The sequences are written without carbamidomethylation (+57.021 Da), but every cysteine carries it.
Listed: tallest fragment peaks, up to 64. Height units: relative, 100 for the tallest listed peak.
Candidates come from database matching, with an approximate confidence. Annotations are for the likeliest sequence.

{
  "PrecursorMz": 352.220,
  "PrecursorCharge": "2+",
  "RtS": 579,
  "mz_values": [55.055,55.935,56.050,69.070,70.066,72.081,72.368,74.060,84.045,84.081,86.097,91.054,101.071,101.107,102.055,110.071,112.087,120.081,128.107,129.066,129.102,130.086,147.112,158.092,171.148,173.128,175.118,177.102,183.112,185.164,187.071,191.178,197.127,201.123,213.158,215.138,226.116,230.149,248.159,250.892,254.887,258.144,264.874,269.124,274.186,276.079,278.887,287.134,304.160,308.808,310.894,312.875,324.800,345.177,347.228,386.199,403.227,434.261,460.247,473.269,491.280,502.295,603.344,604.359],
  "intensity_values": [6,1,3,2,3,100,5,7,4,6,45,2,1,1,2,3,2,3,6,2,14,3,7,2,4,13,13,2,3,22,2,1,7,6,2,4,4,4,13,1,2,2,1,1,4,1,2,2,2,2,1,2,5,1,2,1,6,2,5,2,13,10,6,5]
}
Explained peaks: 147.112 (y1), 248.159 (y2), 347.228 (y3), 434.261 (y4), 491.280 (y5), 604.359 (y6), 213.158 (b2), 129.102 (y1-H2O), 130.086 (y1-NH3), 230.149 (y2-H2O), 473.269 (y5-H2O), 185.164 (a2), 173.128 (internal VT-CO), 183.112 (internal VT-H2O), 201.123 (internal VT), 258.144 (internal LGS), 345.177 (internal GSVT), 72.081 (imm. V), 74.060 (imm. T), 84.081 (imm. K-NH3), 86.097 (imm. L/I), 101.107 (imm. K)
Call: VLGSVTK [high]
PTMs: none; Elemental formula: C31H58N8O10; Monoisotopic mass: 702.4276 Da; Bond coverage: 6 of 6; Species: Nitrospira moscoviensis; Order taken from the database: none

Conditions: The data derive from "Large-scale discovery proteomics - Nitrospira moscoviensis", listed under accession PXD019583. The sample comes from Nitrospira moscoviensis. Experimental condition: run type: fraction series; strain: M-1; genome: NZ_CP011801.1; material: cells; medium: NOB mineral salts medium with nitrite; setting: membrane bioreactor, steady state; extract: soluble protein fraction, high pH reversed-phase fractionated; fraction: high pH fraction 8. Peptides were produced with trypsin as the protease. Measured on Q Exactive.